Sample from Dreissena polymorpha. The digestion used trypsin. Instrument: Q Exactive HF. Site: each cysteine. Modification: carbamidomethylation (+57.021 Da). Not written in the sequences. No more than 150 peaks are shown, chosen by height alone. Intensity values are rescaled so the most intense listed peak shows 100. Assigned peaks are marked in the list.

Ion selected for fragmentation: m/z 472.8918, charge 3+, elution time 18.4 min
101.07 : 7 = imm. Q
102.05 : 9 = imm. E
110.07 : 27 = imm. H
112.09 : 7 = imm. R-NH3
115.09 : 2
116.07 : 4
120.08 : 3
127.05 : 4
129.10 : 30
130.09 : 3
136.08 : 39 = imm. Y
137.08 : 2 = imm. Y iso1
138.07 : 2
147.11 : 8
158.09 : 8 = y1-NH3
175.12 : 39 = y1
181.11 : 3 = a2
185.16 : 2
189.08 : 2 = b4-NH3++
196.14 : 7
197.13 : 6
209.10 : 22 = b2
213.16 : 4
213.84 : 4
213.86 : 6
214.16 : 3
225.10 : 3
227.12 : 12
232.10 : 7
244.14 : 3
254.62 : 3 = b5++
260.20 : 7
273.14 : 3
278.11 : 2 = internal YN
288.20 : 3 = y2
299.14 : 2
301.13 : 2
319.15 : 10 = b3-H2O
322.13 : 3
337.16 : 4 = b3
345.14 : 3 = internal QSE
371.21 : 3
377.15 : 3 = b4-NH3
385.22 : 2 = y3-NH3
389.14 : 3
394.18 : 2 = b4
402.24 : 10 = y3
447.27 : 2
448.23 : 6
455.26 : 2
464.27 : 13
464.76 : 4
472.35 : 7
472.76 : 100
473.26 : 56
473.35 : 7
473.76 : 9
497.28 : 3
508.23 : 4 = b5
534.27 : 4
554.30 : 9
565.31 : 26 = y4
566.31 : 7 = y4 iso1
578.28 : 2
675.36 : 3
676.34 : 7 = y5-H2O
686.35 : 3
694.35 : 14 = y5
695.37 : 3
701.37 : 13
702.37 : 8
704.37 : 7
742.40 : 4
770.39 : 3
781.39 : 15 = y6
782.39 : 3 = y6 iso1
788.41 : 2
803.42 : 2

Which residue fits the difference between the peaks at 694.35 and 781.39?
The difference is 87.04, which corresponds to serine (S), residue mass 87.03.

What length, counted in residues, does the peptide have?
12 residues in total.

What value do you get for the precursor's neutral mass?
In daltons, 1415.654, from (m/z − 1.00728) × 3.

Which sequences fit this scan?
HAQGNQSEYNLR (prob. 99%)